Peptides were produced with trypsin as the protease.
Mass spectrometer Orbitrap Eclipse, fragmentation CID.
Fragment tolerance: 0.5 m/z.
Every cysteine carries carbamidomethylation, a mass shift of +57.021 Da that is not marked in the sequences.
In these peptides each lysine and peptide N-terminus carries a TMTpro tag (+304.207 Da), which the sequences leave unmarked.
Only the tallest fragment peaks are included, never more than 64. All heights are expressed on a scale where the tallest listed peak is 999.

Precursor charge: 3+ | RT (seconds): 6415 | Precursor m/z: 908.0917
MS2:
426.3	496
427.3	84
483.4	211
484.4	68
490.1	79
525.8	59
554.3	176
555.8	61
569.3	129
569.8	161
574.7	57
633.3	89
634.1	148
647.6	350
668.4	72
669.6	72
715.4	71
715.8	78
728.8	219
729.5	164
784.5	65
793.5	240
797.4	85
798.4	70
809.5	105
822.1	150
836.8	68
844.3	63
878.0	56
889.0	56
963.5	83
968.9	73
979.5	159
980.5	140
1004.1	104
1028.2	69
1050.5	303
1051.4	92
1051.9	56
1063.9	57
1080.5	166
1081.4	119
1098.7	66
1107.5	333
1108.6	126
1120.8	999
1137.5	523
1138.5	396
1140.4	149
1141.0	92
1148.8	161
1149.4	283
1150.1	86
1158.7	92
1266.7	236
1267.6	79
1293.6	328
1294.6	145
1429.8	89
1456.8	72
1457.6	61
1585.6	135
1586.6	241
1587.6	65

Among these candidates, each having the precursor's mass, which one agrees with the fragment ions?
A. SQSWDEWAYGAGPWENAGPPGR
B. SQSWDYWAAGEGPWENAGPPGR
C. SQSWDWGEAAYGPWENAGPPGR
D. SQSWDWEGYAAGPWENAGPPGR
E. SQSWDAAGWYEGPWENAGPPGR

Answer: E

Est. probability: 0.99
Interpreted peaks: 1120.8 = b17 2+, 1137.5 = y11, 426.3 = y4, 1138.5 = y11 13C, 1107.5 = b8, 1293.6 = b9, 1050.5 = b7, 1149.4 = b18 2+, 793.5 = b11 2+ or b4, 1266.7 = y12, 728.8 = b10 2+, 483.4 = y5, 554.3 = y6, 1080.5 = y10, 979.5 = b6, 822.1 = b12 2+, 634.1 = y12 2+, 1294.6 = b9 13C, 1585.6 = b11, 569.3 = y11 2+, 1108.6 = b8 13C, 1081.4 = y10 13C, 1051.4 = b7 13C, 1429.8 = y13, 797.4 = y8, 427.3 = y4 13C, 963.5 = b14 2+, 1267.6 = y12 13C, 1456.8 = b10, 668.4 = y7, 715.4 = y13 2+, 1028.2 = b15 2+, 484.4 = y5 13C, 836.8 = y15 2+, 784.5 = b11-H2O 2+, 1457.6 = b10 13C, 525.8 = b7 2+